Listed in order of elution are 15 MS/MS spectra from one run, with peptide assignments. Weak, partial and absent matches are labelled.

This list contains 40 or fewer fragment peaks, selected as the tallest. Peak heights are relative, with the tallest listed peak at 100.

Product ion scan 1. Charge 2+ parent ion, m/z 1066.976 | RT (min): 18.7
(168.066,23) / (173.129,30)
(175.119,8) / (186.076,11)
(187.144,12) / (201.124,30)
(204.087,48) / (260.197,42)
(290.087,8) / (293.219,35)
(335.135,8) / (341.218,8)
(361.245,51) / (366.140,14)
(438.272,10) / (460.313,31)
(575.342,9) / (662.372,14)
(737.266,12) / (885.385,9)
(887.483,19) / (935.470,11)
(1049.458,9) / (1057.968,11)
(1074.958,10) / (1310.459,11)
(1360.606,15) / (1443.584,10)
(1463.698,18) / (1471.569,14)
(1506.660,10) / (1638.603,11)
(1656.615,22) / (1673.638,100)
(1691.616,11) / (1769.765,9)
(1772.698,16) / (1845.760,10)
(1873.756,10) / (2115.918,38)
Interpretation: SLYGNNNNNNAGSESDVTLK plus a sodium ion in place of a proton (+21.982 Da), site not determined [40%]
Measured neutral mass: 2131.937 Da
Interpreted peaks:
* 1673.638 = b16
* 361.245 = y3
* 260.197 = y2
* 460.313 = y4
* 173.129 = a2
* 201.124 = b2
* 1656.615 = b16-NH3
* 1772.698 = b17
* 662.372 = y6
* 1471.569 = b14
* 1057.968 = p-H2O^2
* 1443.584 = a14
* 1845.760 = a18
* 1873.756 = b18
* 885.385 = y17^2
* 1769.765 = y17
* 575.342 = y5
* 335.135 = internal YGN

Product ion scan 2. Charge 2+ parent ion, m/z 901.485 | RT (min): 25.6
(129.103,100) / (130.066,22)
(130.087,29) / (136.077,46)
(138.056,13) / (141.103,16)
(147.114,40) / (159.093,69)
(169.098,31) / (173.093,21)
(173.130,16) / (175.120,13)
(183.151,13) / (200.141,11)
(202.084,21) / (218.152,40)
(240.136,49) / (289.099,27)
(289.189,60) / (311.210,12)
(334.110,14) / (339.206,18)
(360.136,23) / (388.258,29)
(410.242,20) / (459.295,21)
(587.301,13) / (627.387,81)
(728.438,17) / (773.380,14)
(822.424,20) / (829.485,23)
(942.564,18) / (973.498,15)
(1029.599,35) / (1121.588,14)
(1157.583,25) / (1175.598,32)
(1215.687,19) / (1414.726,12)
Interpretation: KVC(pam)GGAWSLTTPAAVAAK [70%]
Measured neutral mass: 1800.955 Da
Interpreted peaks:
* 129.103 = y1-H2O
* 627.387 = y7
* 159.093 = immonium W
* 289.189 = y3
* 240.136 = internal PAA
* 147.114 = y1
* 218.152 = y2
* 1029.599 = y11
* 1175.598 = b11
* 169.098 = internal PA
* 130.087 = y1-NH3
* 388.258 = y4
* 289.099 = internal C(pam)GG
* 1157.583 = b11-H2O
* 360.136 = internal C(pam)GGA
* 829.485 = y9
* 459.295 = y5
* 410.242 = internal PAAVA
* 1215.687 = y12
* 339.206 = internal PAAV
* 942.564 = y10
* 728.438 = y8
* 141.103 = internal PA-CO
* 973.498 = b9
* 773.380 = b7
* 587.301 = b6
* 1414.726 = b14
* 200.141 = y2-H2O

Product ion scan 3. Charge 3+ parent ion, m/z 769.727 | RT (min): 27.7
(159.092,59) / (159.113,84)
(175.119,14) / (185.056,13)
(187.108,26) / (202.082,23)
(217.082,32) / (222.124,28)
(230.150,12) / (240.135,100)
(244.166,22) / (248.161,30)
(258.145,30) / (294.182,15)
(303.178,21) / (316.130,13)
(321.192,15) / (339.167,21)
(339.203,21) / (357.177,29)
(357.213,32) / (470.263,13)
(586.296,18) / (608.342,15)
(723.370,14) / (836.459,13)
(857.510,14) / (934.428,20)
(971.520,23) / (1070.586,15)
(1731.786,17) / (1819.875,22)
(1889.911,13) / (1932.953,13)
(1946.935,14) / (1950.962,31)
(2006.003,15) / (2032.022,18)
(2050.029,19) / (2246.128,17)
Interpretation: EKVNGESTFIGIHPSNVVLTK plus a calcium ion in place of two protons (+37.947 Da), site not determined [40%]
Measured neutral mass: 2306.159 Da
Interpreted peaks:
* 240.135 = b2-H2O
* 357.213 = b3
* 1950.962 = y18
* 248.161 = y2
* 258.145 = b2
* 339.203 = b3-H2O
* 2050.029 = y19
* 2032.022 = y19-H2O
* 857.510 = y8
* 1946.935 = b18
* 1932.953 = y18-H2O
* 230.150 = a2

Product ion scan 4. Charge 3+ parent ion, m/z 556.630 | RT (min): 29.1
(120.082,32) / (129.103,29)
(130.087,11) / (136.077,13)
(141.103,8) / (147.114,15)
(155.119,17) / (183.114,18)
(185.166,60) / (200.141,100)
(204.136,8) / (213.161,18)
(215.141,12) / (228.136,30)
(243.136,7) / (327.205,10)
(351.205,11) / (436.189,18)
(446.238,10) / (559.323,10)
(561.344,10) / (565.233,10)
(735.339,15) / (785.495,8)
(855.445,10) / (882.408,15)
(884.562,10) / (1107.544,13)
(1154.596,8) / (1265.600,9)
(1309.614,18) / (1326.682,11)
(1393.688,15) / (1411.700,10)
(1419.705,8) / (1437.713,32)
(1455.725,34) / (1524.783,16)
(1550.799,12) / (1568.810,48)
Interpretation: VLEQLTEQKPIFGK with a potassium ion in place of a proton (+37.956 Da) (unlocalised) [90%]
Measured neutral mass: 1666.868 Da
Interpreted peaks:
* 185.166 = a2
* 1568.810 = y13
* 1455.725 = y12
* 1437.713 = y12-H2O
* 120.082 = immonium F
* 129.103 = y1-H2O
* 213.161 = b2
* 147.114 = y1
* 1107.544 = b9
* 1550.799 = y13-H2O
* 215.141 = internal LT
* 130.087 = y1-NH3
* 1326.682 = y11
* 351.205 = y3
* 561.344 = y5
* 204.136 = y2
* 243.136 = internal LE

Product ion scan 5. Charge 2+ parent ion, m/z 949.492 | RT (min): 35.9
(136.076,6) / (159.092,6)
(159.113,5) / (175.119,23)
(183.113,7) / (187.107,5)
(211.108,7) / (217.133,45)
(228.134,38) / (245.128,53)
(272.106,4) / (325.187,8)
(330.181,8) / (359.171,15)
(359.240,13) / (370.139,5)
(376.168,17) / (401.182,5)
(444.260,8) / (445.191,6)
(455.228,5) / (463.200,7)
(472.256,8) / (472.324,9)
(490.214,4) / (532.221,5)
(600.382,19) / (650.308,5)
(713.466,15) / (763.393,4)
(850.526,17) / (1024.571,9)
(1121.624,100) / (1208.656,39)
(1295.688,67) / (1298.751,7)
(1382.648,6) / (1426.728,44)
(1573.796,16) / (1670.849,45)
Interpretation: INPFMSSPC(pam)HIQIIAR [90%]
Molecular formula: C84H136N24O22S2; Measured neutral mass: 1896.969 Da
Interpreted peaks:
* 1121.624 = y9
* 1295.688 = y11
* 245.128 = internal PF
* 1670.849 = y14
* 217.133 = internal PF-CO
* 1426.728 = y12
* 1208.656 = y10
* 228.134 = b2
* 175.119 = y1
* 600.382 = y5
* 376.168 = internal PFM
* 850.526 = y7
* 1573.796 = y13
* 713.466 = y6
* 359.171 = internal NPF
* 359.240 = y3
* 1024.571 = y8
* 472.324 = y4
* 325.187 = b3
* 444.260 = a4
* 472.256 = b4
* 463.200 = internal PFMS
* 211.108 = b2-NH3
* 650.308 = internal PC(pam)HIQ
* 455.228 = b4-NH3
* 490.214 = internal NPFM
* 272.106 = internal PC(pam)
* 763.393 = internal PC(pam)HIQI

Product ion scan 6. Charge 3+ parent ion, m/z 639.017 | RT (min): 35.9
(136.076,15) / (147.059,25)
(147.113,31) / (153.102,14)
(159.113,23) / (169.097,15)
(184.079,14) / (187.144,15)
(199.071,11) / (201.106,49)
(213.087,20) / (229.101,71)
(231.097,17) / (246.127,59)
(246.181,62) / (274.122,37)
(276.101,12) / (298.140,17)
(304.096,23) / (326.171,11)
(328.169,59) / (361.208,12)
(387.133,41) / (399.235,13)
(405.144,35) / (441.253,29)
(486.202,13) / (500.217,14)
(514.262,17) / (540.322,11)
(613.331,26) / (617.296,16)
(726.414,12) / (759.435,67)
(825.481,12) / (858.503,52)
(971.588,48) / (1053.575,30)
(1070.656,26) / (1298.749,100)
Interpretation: VC(pam)ETIPMVLVGNKVDVK [75%]
Measured neutral mass: 1914.029 Da
Interpreted peaks:
* 1298.749 = y12
* 229.101 = internal PM
* 759.435 = y7
* 246.181 = y2
* 328.169 = internal PMV
* 246.127 = a2
* 858.503 = y8
* 201.106 = internal PM-CO
* 971.588 = y9
* 387.133 = internal C(pam)ET-H2O
* 274.122 = b2
* 405.144 = internal C(pam)ET
* 147.113 = y1
* 441.253 = internal IPMV
* 1070.656 = y10
* 304.096 = internal C(pam)E
* 213.087 = internal ET-H2O
* 231.097 = internal ET
* 617.296 = b5
* 399.235 = internal VGNK
* 486.202 = b4-H2O
* 361.208 = y3
* 276.101 = internal C(pam)E-CO
* 540.322 = internal PMVLV

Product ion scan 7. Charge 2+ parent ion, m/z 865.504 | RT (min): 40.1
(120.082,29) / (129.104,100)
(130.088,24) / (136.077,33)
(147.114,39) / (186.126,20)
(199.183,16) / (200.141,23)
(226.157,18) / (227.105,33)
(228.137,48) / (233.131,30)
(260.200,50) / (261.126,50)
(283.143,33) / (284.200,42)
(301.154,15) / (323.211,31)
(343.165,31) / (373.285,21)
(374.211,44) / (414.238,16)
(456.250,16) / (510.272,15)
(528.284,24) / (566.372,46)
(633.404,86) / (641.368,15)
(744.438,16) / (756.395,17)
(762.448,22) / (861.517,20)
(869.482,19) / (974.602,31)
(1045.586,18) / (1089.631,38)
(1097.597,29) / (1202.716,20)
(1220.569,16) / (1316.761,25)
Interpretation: LN(deam)GKNLDLVEPYILK [90%]
Molecular formula: C80H132N18O24; Measured neutral mass: 1728.993 Da
Interpreted peaks:
* 129.104 = y1-H2O
* 633.404 = y5
* 260.200 = y2
* 261.126 = internal PY
* 228.137 = internal NL
* 374.211 = internal PYI
* 147.114 = y1
* 1089.631 = y9
* 136.077 = immonium Y
* 227.105 = internal EP
* 343.165 = internal NLD
* 974.602 = y8
* 233.131 = internal PY-CO
* 1097.597 = b10
* 1316.761 = y11
* 528.284 = b5
* 130.088 = y1-NH3
* 200.141 = internal NL-CO
* 762.448 = y6
* 373.285 = y3
* 1202.716 = y10
* 186.126 = internal GK
* 861.517 = y7
* 869.482 = b8
* 756.395 = b7
* 414.238 = b4
* 744.438 = y6-H2O
* 456.250 = internal NLDL
* 301.154 = internal N(deam)GK
* 641.368 = b6
* 510.272 = b5-H2O

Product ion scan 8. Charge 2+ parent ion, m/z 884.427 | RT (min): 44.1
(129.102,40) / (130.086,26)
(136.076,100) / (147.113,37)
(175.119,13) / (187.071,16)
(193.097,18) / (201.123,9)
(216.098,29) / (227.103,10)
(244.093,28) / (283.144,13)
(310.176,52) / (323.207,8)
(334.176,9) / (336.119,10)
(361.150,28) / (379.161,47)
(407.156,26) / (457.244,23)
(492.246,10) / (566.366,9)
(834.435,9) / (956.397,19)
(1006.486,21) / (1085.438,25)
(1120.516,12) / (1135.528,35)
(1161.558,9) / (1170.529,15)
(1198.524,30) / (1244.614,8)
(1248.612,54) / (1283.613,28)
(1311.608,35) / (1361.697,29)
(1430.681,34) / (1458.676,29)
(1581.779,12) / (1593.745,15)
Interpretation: ADGYIIEGDELLFYK, carrying a sodium ion in place of a proton (+21.982 Da) at an undetermined site [90%]
Measured neutral mass: 1766.839 Da
Interpreted peaks:
* 136.076 = immonium Y
* 1248.612 = y10
* 310.176 = y2
* 379.161 = a4
* 129.102 = y1-H2O
* 147.113 = y1
* 1311.608 = b12
* 1135.528 = y9
* 1430.681 = a13
* 1198.524 = b11
* 1361.697 = y11
* 1458.676 = b13
* 216.098 = a3
* 244.093 = b3
* 1283.613 = a12
* 130.086 = y1-NH3
* 407.156 = b4
* 1085.438 = b10
* 457.244 = y3
* 1006.486 = y8
* 187.071 = b2
* 1170.529 = a11
* 1581.779 = y13
* 336.119 = internal DGY
* 334.176 = internal GYI
* 834.435 = y6

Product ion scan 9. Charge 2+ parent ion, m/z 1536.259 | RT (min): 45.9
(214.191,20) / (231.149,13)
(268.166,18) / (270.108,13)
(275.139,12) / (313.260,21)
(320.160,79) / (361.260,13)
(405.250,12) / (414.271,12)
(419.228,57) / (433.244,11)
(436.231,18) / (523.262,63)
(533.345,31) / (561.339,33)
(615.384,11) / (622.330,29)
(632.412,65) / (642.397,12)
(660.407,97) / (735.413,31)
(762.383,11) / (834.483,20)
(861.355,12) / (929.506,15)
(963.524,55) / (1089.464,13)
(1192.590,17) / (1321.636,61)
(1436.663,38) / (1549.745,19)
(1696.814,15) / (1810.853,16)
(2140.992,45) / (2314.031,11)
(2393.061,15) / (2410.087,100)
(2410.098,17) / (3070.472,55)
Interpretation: KITAFVPGDGC(cam)LNFIDENDEVLVSGFGR as its M+2 isotope [99%]
Molecular formula: C136H209N35O44S; Measured neutral mass: 3070.503 Da (M+2 peak)
Interpreted peaks:
* 660.407 = b6
* 320.160 = internal TAF
* 632.412 = a6
* 523.262 = y5
* 1321.636 = y12
* 419.228 = internal TAFV
* 963.524 = y9
* 2140.992 = y19
* 1436.663 = y13
* 561.339 = b5
* 533.345 = a5
* 735.413 = y7
* 622.330 = y6
* 214.191 = a2
* 834.483 = y8
* 1549.745 = y14
* 436.231 = y4
* 1192.590 = y11
* 2410.098 = y22
* 1810.853 = y16
* 2393.061 = y22-NH3
* 929.506 = b9
* 1696.814 = y15
* 270.108 = internal PGD
* 642.397 = b6-H2O
* 414.271 = b4
* 433.244 = internal ITAF

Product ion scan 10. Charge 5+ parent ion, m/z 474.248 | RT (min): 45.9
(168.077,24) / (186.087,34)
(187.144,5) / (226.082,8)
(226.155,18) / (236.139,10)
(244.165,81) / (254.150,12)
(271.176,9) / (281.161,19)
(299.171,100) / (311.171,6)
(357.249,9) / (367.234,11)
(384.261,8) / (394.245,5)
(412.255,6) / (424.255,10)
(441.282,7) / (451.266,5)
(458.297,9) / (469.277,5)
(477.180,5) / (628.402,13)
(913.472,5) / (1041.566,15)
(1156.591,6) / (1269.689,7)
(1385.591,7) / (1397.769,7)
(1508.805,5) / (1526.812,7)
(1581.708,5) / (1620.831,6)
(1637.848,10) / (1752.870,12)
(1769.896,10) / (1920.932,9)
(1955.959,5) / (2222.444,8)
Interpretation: QGLLGENEEKLDYVLGLTLPK with a calcium ion in place of two protons (+37.947 Da); the site is not settled [90%]
Measured neutral mass: 2366.204 Da
Interpreted peaks:
* 299.171 = b3
* 244.165 = y2
* 186.087 = b2
* 168.077 = b2-H2O
* 281.161 = b3-H2O
* 226.155 = y2-H2O
* 628.402 = y6
* 1752.870 = y15-NH3
* 1769.896 = y15
* 1637.848 = y14-H2O
* 458.297 = y4
* 271.176 = a3
* 357.249 = y3
* 384.261 = a4
* 441.282 = a5
* 1397.769 = y12
* 1526.812 = y13
* 412.255 = b4
* 1156.591 = y10
* 451.266 = b5-H2O
* 1955.959 = y17
* 394.245 = b4-H2O
* 469.277 = b5
* 1508.805 = y13-H2O

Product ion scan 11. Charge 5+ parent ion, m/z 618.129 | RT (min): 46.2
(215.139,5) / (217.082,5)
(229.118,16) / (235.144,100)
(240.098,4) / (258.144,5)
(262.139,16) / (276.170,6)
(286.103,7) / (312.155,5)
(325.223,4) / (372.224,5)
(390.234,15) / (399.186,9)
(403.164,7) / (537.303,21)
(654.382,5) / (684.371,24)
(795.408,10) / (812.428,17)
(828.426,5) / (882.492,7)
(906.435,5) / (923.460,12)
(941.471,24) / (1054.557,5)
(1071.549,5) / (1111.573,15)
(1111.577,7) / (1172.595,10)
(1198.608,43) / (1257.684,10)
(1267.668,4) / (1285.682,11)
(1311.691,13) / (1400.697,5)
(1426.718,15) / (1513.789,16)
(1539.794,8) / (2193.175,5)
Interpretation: YVLD(me)C(cam)TKPVKDTILDISGLEQFFKDK [45%] / YVLDC(cam)TK(me)PVKDTILDISGLEQFFKDK [20%] / YVLDC(cam)TKPVKD(me)TILDISGLEQFFKDK [15%] / YVLDC(cam)TKPVK(me)DTILDISGLEQFFKDK [5%]
Measured neutral mass: 3085.609 Da
Interpreted peaks for the first candidate:
* 235.144 = a2
* 1198.608 = y10
* 941.471 = y7
* 684.371 = y5
* 537.303 = y4
* 812.428 = y6
* 262.139 = y2
* 229.118 = internal LD
* 390.234 = y3
* 1426.718 = y12
* 1311.691 = y11
* 923.460 = y7-H2O
* 795.408 = y6-NH3
* 1539.794 = y13
* 403.164 = internal LD(me)C(cam)
* 1111.577 = y9
* 276.170 = internal FK
* 654.382 = internal PVKDTI
* 258.144 = internal ISG
* 2193.175 = y19
* 217.082 = internal DT
* 372.224 = y3-H2O
* 1054.557 = y8
* 215.139 = internal TI
* 325.223 = internal KPV

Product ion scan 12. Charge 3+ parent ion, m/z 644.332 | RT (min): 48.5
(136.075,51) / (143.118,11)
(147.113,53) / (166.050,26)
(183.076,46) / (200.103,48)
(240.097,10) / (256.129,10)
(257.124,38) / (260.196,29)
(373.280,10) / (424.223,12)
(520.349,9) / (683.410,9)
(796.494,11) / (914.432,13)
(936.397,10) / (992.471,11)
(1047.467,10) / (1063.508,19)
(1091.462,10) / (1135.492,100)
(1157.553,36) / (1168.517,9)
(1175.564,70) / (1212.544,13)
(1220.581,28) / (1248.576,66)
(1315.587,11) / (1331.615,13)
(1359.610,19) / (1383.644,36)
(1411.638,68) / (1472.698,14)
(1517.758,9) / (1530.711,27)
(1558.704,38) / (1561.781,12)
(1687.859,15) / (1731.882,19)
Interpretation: AQGIATTIPEDLYFLIK and a calcium ion in place of two protons (+37.947 Da), position not fixed by the fragments [90%]
Measured neutral mass: 1929.974 Da
Interpreted peaks:
* 1135.492 = b11
* 1175.564 = y9
* 1411.638 = b13
* 1248.576 = b12
* 147.113 = y1
* 136.075 = immonium Y
* 200.103 = b2
* 183.076 = b2-NH3
* 1558.704 = b14
* 257.124 = b3
* 1383.644 = a13
* 1157.553 = y9-H2O
* 260.196 = y2
* 1220.581 = a12
* 1530.711 = a14
* 1731.882 = y15
* 424.223 = b5-NH3
* 1561.781 = y13
* 796.494 = y6
* 373.280 = y3
* 240.097 = b3-NH3
* 683.410 = y5
* 520.349 = y4

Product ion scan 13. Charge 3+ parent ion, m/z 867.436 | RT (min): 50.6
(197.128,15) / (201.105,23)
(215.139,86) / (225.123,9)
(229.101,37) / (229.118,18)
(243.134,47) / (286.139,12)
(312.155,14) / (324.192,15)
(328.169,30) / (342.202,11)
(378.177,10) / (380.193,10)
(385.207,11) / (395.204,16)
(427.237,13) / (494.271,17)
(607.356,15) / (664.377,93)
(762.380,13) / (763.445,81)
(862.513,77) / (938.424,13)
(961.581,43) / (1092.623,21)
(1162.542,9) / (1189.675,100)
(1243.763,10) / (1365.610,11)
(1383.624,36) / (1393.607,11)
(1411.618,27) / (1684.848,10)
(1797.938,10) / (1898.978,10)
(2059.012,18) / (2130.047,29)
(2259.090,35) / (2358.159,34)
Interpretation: EIVEAC(cam)TIIEC(cam)APMVVVGIVGYR plus a sodium ion in place of a proton (+21.982 Da), site not determined [90%]
Measured neutral mass: 2599.286 Da
Interpreted peaks:
* 1189.675 = y11
* 664.377 = y6
* 215.139 = a2
* 763.445 = y7
* 862.513 = y8
* 243.134 = b2
* 961.581 = y9
* 229.101 = internal PM
* 1383.624 = a12
* 2259.090 = y20
* 2358.159 = y21
* 328.169 = internal PMV
* 2130.047 = y19
* 1411.618 = b12
* 201.105 = internal PM-CO
* 1092.623 = y10
* 2059.012 = y18
* 229.118 = internal VE
* 494.271 = y4
* 395.204 = y3
* 324.192 = b3-H2O
* 607.356 = y5
* 427.237 = internal PMVV
* 342.202 = b3
* 1393.607 = b12-H2O
* 1898.978 = y17
* 1797.938 = y16
* 1684.848 = y15
* 378.177 = y3-NH3
* 225.123 = b2-H2O
* 1162.542 = b10-H2O

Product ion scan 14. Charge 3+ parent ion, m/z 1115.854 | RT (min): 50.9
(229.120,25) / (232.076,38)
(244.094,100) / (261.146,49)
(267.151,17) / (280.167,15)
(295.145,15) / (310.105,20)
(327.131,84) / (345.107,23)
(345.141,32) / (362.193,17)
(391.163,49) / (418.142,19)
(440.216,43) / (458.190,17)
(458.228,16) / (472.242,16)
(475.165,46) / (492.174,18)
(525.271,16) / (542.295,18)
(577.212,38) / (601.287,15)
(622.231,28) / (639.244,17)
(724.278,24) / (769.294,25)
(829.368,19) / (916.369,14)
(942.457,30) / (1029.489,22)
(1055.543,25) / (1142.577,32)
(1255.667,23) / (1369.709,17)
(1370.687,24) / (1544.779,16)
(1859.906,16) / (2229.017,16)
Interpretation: GC(pam)NEFFFNDDLLSLNNLEDKDIIDQTIE [40%]
Measured neutral mass: 3344.540 Da
Interpreted peaks:
* 327.131 = internal DQT-H2O
* 261.146 = y2
* 391.163 = internal NEF
* 475.165 = b4
* 232.076 = b2
* 345.141 = internal DQT
* 622.231 = b5
* 769.294 = b6
* 345.107 = internal NDD
* 418.142 = internal C(pam)NE
* 492.174 = internal FNDD
* 458.190 = internal NDDL
* 362.193 = y3
* 458.228 = internal IDQT
* 472.242 = y4-H2O
* 916.369 = b7

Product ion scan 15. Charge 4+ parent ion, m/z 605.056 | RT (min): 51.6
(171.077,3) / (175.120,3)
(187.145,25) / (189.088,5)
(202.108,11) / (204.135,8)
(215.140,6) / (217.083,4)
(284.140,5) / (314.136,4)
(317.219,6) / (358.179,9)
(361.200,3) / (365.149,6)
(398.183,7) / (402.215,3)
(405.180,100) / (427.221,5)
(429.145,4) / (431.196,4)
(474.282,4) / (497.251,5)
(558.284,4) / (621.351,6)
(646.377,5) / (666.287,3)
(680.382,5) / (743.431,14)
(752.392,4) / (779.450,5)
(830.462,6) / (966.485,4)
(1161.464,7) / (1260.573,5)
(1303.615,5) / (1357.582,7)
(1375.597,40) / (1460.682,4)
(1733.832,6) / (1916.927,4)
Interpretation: TLTSVYDSILEDIVSPSEIIGK with a calcium ion in place of two protons (+37.947 Da) (unlocalised) [40%]
Measured neutral mass: 2416.195 Da
Interpreted peaks:
* 1375.597 = b12
* 187.145 = a2
* 743.431 = y7
* 204.135 = y2
* 1357.582 = b12-H2O
* 317.219 = y3
* 830.462 = y8
* 215.140 = b2
* 1260.573 = b11
* 427.221 = internal PSEI
* 646.377 = y6
* 314.136 = internal PSE

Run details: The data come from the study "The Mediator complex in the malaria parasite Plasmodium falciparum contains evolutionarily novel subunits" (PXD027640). The origin of the sample is Plasmodium falciparum 3D7. The study asks whether Plasmodium falciparum has a Mediator complex. It identifies interaction partners of the conserved Mediator subunit PfMed31 by co-immunoprecipitation of HA-tagged PfMed31 from parasites, followed by mass spectrometry. Only one pull-down run is deposited. Sample conditions: strain: 3D7; genotype: PfMed31 HA-tagged; treatment: bait: PfMed31-HA. Proteins were subjected to digestion with trypsin. Data acquired on Q Exactive.